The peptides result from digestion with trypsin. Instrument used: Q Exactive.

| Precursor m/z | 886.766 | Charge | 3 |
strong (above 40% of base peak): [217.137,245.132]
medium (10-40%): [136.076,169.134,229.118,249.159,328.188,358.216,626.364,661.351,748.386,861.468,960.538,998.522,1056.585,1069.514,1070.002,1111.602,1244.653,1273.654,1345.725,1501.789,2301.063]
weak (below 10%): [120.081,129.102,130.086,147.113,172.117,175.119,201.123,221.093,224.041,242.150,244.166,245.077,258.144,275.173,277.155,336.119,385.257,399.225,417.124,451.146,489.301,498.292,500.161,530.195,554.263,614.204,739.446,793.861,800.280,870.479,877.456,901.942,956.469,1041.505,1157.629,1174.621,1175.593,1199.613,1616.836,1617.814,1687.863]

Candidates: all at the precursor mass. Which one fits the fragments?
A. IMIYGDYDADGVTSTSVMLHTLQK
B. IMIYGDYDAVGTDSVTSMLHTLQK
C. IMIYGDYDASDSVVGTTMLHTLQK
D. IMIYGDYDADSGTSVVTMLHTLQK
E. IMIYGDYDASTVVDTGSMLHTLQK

A, IMIYGDYDADGVTSTSVMLHTLQK.

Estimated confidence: high
Assigned peaks:
129.102,y1-H2O
130.086,y1-NH3
136.076,imm Y
147.113,y1
201.123,int(VT)
217.137,a2
221.093,int(YG)
242.150,int(LQ)
245.132,b2
249.159,int(IY-CO)
258.144,y2-NH3
275.173,y2
277.155,int(IY)
336.119,int(YGD)
358.216,b3
451.146,int(GDYD)
489.301,y4
626.364,y5
739.446,y6
870.479,y7
901.942,y17 2+
1056.585,y9
1069.514,y20 2+
1157.629,y10
1244.653,y11
1345.725,y12
1501.789,y14
1616.836,y15
1687.863,y16
2301.063,y21